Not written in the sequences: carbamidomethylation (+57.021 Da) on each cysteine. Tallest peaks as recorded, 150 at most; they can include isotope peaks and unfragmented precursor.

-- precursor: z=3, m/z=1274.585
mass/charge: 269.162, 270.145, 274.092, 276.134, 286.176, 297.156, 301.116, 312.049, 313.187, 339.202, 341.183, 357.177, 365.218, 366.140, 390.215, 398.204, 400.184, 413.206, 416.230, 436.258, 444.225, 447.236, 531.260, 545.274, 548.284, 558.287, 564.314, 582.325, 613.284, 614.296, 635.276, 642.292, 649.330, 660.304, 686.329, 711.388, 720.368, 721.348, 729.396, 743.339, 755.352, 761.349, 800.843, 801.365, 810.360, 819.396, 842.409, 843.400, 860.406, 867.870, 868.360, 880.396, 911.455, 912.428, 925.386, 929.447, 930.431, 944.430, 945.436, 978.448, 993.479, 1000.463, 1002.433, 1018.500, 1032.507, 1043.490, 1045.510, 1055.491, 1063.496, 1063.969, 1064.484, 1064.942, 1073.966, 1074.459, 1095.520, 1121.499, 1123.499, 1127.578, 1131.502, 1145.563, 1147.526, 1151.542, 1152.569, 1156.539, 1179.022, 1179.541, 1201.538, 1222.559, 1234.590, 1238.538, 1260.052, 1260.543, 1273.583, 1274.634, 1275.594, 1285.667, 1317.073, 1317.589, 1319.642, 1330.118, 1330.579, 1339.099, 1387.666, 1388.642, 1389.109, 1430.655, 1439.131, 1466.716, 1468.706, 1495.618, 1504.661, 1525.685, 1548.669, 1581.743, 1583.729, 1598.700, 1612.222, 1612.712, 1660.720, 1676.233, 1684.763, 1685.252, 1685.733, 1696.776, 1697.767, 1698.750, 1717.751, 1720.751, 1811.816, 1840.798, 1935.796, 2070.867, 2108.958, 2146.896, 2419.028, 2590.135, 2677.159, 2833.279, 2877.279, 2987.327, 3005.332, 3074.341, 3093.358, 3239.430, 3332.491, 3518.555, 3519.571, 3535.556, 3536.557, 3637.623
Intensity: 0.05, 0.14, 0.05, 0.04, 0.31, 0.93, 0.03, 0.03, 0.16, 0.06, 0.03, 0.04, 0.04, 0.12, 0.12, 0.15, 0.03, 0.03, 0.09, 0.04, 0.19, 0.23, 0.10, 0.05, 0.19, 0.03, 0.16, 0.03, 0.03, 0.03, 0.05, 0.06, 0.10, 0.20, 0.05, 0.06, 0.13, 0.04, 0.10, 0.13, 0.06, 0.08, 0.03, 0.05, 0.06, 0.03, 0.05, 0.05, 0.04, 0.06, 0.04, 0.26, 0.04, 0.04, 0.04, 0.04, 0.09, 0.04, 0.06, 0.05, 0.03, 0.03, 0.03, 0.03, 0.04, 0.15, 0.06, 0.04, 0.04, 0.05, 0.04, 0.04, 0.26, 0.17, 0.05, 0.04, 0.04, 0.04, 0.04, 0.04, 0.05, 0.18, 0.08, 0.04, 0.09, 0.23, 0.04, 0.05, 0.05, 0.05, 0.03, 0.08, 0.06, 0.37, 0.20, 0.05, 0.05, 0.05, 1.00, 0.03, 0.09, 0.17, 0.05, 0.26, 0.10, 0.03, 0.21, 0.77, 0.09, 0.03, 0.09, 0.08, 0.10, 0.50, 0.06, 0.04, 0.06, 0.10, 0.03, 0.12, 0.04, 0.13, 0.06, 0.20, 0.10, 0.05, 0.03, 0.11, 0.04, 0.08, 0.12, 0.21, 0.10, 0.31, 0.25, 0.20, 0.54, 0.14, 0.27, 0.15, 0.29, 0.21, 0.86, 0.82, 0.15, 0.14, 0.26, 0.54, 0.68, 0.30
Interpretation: LATPAQFSETVSAVCLPTVDDDFPAGTLCATTGWGK, carrying a potassium ion in place of a proton (+37.956 Da) at an undetermined site (probable, 90%)
Species: Mus musculus
Peak assignments: 390.22 (y3+) | 447.24 (y4+) | 548.28 (y5+) | 649.33 (y6+) | 720.37 (y7+) | 880.40 (y8+) | 993.48 (y9+) | 1151.54 (y11+) | 1319.64 (y13+) | 1466.72 (y14+) | 1581.74 (y15+) | 1696.78 (y16+) | 925.39 (y17++) | 2146.90 (y20+) | 1073.97 (y20++) | 1260.05 (y23++) | 2590.14 (y24+) | 2677.16 (y25+) | 1339.10 (y25++) | 1388.64 (y26++) | 2877.28 (y27+) | 1439.13 (y27++) | 3093.36 (y29+) | 1684.76 (y31++) | 3637.62 (y34+) | 286.18 (b3+) | 582.33 (b6+) | 729.40 (b7+) | 1145.56 (b11+) | 531.26 (y5-NH3+) | 1064.94 (y20-H2O++) | 1121.50 (y21-H2O++) | 1330.58 (y25-NH3++) | 1430.66 (y27-NH3++) | 1612.22 (y30-NH3++) | 1676.23 (y31-NH3++) | 3518.56 (y33-H2O+) | 365.22 (b4-H2O+) | 436.26 (b5-H2O+) | 564.31 (b6-H2O+) | 711.39 (b7-H2O+) | 1127.58 (b11-H2O+) | 1285.67 (b13-H2O+) | 2108.96 (b20-NH3+) | 270.15 (internal ATP) | 276.13 (internal QF) | 297.16 (internal PAQ) | 341.18 (internal ATPA) | 398.20 (internal TPAQ) | 444.23 (internal PAQF) | 1074.46 (y20++ M+1) | 1612.71 (y30-NH3++ M+1) | 1685.25 (y31++ M+1) | 1697.77 (y16+ M+1) | 3519.57 (y33-H2O+ M+1)

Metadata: The sample under study is from Mus musculus. Sample conditions: strain: NOD; material: pancreatic islets. The proteins underwent trypsin digestion. What were the spectra measured on? timsTOF. These are deconvoluted peaks, so an ion of higher charge, the precursor included, can appear at its 1+ m/z.